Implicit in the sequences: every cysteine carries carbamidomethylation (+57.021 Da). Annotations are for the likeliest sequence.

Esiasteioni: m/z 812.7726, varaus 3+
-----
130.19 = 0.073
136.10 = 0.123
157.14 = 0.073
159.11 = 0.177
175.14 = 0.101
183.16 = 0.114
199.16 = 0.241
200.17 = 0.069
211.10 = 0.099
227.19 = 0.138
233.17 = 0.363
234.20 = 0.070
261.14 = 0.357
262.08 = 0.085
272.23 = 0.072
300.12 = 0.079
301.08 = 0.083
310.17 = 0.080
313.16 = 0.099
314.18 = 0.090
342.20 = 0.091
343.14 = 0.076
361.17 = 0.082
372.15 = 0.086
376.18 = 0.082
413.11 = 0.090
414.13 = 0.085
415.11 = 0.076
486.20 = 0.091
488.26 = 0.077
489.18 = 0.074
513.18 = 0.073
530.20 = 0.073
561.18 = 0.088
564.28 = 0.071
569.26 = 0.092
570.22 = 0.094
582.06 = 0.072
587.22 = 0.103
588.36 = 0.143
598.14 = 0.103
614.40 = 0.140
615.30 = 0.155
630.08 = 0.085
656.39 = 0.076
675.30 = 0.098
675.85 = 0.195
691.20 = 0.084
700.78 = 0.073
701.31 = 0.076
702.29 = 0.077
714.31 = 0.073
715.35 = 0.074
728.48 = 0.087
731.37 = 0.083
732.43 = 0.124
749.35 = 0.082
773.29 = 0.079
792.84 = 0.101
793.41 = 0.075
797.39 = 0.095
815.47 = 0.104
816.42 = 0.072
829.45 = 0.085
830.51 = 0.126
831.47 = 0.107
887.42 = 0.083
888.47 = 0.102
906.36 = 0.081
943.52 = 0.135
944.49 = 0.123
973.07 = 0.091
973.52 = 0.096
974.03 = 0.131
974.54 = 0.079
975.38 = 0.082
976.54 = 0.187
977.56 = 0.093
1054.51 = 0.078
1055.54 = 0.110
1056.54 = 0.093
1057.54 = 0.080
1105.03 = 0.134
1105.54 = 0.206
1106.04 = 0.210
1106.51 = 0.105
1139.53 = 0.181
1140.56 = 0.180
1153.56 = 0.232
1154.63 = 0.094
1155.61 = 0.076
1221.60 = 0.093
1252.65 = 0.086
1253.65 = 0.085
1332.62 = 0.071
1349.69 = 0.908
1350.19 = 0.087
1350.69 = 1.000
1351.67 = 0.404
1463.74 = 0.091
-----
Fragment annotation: 728.48 [y6], 829.45 [y7 +T], 976.54 [y8 +F], 1139.53 [y9 +Y], 570.22 [y9++], 1252.65 [y10 +L], 1349.69 [y11 +P], 675.85 [y11++], 261.14 [b2 +IF], 1332.62 [y11-NH3], 342.20 [b3-H2O], 656.39 [b6-H2O], 233.17 [a2], 136.10 [imm Y], 159.11 [imm W], 977.56 [y8 M+1], 1253.65 [y10 M+1]
Best match: IFVENANWIPLYFTTRPNLK
Confidence in the match: almost certain
Modified residues: none | Theoretical neutral mass: 2435.3002 Da | Precursor mass error: -1.7 ppm | Bonds covered: 7 of 19 | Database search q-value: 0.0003 | Species: Trichodesmium erythraeum | Measured neutral mass: 2435.296 Da

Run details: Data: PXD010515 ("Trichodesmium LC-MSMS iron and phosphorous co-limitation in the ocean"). Source organism: Trichodesmium erythraeum IMS101. Sample conditions: strain: IMS101. Cleavage enzyme: trypsin. These spectra were measured on Orbitrap Fusion. MS2 resolution: low (0.5 m/z tolerance).